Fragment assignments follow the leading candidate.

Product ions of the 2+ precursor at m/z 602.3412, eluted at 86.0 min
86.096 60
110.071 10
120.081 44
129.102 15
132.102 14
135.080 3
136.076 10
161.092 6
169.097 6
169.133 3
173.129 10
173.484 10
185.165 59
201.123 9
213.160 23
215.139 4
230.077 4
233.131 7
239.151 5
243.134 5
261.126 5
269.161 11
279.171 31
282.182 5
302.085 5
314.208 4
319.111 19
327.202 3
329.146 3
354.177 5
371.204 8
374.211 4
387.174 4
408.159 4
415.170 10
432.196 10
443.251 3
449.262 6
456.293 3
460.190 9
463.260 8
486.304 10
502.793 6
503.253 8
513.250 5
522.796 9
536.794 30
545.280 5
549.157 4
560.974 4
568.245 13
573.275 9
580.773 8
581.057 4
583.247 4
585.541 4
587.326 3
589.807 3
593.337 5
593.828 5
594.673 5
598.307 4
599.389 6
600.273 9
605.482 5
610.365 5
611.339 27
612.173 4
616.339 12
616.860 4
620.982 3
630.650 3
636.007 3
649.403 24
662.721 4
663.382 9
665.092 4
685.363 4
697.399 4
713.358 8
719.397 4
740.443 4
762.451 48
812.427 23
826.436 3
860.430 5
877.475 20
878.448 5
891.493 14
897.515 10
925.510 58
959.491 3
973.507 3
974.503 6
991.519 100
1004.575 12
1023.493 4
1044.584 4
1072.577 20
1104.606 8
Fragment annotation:
- 132.102: y1+
- 279.171: y2+
- 663.382: y5+
- 762.451: y6+
- 877.475: y7+
- 991.519: y8+
- 1104.606: y9+
- 213.160: b2+
- 327.202: b3+
- 697.399: b6+
- 812.427: b7+
- 925.510: b8+
- 463.260: b8++
- 1072.577: b9+
- 536.794: b9++
- 973.507: y8-H2O+
- 185.165: a2+
- 897.515: a8+
- 1044.584: a9+
- 593.337: parent-H2O++
- 593.828: parent-NH3++
- 230.077: internal ND
- 329.146: internal NDV
- 371.204: internal DVR
- 86.096: imm(L/I)
- 120.081: imm(F)
Assignment: VINDVRDIFL
Assignment confidence: 99%
Modified residues: none
Formula: C55H90N14O16
Bond coverage: 9 of 9
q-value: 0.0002

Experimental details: The sample is from Homo sapiens. Conditions of this sample: run type: fraction series; strain: SK-N-MC expressing HLA-A*02:01; material: cells; health: Ewing sarcoma; treatment: interferon gamma; dose: 100 IU/mL; time: 24 h; extract: HLA class I peptides (bb7.2 immunoprecipitation); fraction: 1. Proteolytic digestion was not part of the sample preparation. Measured on Orbitrap Fusion (HCD).